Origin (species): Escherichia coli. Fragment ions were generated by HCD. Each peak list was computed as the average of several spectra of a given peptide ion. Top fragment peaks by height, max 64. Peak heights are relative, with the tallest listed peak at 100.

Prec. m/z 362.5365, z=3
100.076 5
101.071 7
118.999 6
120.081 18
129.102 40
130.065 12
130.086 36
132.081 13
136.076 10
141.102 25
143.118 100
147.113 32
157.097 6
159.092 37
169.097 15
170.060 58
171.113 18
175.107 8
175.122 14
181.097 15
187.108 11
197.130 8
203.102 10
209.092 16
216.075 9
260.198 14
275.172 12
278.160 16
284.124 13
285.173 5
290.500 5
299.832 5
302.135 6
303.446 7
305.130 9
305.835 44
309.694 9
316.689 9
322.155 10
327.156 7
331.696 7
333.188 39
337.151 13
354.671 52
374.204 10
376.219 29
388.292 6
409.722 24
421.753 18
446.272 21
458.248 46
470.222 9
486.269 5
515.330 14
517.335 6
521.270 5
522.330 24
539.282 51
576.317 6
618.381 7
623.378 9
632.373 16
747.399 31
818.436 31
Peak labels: 333.188 y3+ | 446.272 y4+ | 632.373 y5+ | 316.689 y5++ | 747.399 y6+ | 374.204 y6++ | 818.436 y7+ | 409.722 y7++ | 458.248 y8++ | 305.835 y8+++ | 171.113 b2+ | 143.118 a2+ | 284.124 int PAD | 470.222 int PADK[Carboxymethyl]
Best hit: GIPADK[Carboxymethyl]ISAR, 99%
Source protein: Outer membrane protein A (ompA, P0A910)
Protein positions: 289-298